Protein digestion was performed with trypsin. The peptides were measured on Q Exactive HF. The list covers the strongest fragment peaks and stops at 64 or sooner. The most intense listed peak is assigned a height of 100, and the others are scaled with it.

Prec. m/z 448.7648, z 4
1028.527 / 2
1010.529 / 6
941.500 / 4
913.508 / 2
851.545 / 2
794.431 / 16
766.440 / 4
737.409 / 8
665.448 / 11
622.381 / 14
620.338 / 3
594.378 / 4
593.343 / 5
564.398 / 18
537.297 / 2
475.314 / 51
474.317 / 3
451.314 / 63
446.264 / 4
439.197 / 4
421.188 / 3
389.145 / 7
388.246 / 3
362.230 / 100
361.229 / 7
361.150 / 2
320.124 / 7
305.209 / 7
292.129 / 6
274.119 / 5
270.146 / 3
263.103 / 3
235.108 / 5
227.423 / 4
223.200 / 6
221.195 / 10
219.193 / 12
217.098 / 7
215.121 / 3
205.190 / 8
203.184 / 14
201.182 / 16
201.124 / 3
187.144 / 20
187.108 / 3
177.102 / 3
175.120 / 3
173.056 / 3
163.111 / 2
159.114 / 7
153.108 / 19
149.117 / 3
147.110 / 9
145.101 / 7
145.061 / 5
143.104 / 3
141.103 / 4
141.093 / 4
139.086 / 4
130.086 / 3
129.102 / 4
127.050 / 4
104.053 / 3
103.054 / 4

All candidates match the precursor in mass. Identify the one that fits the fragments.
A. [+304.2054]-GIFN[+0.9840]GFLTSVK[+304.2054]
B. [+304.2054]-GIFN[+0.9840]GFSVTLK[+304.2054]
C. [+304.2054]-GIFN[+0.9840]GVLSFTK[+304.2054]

[+304.2054]-GIFN[+0.9840]GFSVTLK[+304.2054] (B). How many b and y ions does each candidate match? 8 for A, 11 for B and 6 for C.

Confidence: 0.99
Assignments:
b1+: 362.230
y1+: 451.314
b2+: 475.314
y2+: 564.398
b5+: 794.431
b3+: 622.381
y3+: 665.448
b4+: 737.409
cleaved tag: 305.209
FN[+0.9840]G internal: 320.124
GFS internal: 292.129
N[+0.9840]G-CO internal: 145.061
GFS-H2O internal: 274.119
b6+: 941.500
N[+0.9840]G internal: 173.056
SV internal: 187.108
VT internal: 201.124
b7+: 1028.527
y5+: 851.545